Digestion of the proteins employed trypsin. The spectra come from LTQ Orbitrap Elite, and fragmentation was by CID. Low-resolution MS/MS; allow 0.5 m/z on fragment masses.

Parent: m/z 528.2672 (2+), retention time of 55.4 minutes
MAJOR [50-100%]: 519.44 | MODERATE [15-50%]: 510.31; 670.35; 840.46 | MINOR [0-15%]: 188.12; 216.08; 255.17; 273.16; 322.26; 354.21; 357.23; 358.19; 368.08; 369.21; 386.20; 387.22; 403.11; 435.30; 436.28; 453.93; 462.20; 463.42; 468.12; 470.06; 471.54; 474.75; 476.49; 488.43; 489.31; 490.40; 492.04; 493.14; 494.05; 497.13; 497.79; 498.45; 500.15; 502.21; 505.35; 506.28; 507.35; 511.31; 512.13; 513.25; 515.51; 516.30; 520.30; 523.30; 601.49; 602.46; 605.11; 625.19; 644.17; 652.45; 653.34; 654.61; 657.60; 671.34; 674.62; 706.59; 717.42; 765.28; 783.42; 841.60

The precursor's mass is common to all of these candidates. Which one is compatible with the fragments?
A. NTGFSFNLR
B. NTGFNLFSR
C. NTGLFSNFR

(C)

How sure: 99%
Peak annotations: a2 at 188.12, b2 at 216.08, b3-H2O at 255.17, b3 at 273.16, y2 at 322.26, a4 at 358.19, b4 at 386.20, b4 13C at 387.22, y3 at 436.28, y4-NH3 at 506.28, parent-H2O(2+) at 519.44, y4 at 523.30, y5 at 670.35, y5 13C at 671.34, b7-NH3 at 717.42, y6 at 783.42, y7 at 840.46, y7 13C at 841.60